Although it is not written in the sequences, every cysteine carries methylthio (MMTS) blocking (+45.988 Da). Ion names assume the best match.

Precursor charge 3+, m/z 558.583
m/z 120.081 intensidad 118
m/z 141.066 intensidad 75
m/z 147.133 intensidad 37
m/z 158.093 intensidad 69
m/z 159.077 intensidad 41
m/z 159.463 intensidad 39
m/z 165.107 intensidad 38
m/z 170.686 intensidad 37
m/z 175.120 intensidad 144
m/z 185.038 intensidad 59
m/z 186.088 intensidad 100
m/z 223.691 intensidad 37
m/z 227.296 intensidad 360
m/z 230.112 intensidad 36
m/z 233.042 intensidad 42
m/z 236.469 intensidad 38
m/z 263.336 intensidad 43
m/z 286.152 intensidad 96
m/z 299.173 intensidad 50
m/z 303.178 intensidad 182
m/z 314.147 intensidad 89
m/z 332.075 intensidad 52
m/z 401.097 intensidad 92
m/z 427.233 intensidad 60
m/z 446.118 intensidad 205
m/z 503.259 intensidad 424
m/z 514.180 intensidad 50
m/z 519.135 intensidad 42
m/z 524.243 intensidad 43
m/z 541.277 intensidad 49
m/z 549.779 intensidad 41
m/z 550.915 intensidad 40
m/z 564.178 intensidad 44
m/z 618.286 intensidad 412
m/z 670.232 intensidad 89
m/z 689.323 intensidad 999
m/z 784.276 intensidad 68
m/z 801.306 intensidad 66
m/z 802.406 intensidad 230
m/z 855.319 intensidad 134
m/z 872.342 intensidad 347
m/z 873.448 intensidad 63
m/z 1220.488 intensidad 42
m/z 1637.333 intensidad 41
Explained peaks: y1 = 175.120 | y2 = 303.178 | y4 = 503.259 | y5 = 618.286 | y6 = 689.323 | y7 = 802.406 | y8 = 873.448 | b3 = 332.075 | b4 = 446.118 | b7 = 801.306 | b8 = 872.342 | y1-NH3 = 158.093 | y2-NH3 = 286.152 | b6-NH3 = 670.232 | b7-NH3 = 784.276 | b8-NH3 = 855.319 | a2 = 233.042 | int AN = 186.088 | int ANL = 299.173 | int QNA = 314.147 | int ANLQ = 427.233
Interpretation: [Gln->pyro-Glu]-QCANLQNAIADAEQR
Match confidence: 99%
Other candidates: n/a
Mods: cyclisation to pyroglutamate on the N-terminus
Elemental formula: C66H108N22O25S2
Theoretical neutral mass: 1672.7297 Da
Share of listed intensity explained: 73%
Backbone bonds with an ion: 9 of 14
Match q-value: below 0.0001
Taxon: Homo sapiens

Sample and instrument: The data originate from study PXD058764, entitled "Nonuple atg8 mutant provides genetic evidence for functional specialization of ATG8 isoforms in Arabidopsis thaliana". Sample organism: Arabidopsis thaliana. The enzyme used for digestion was trypsin. Precursors were fragmented using HCD; instrument: Orbitrap Exploris 480.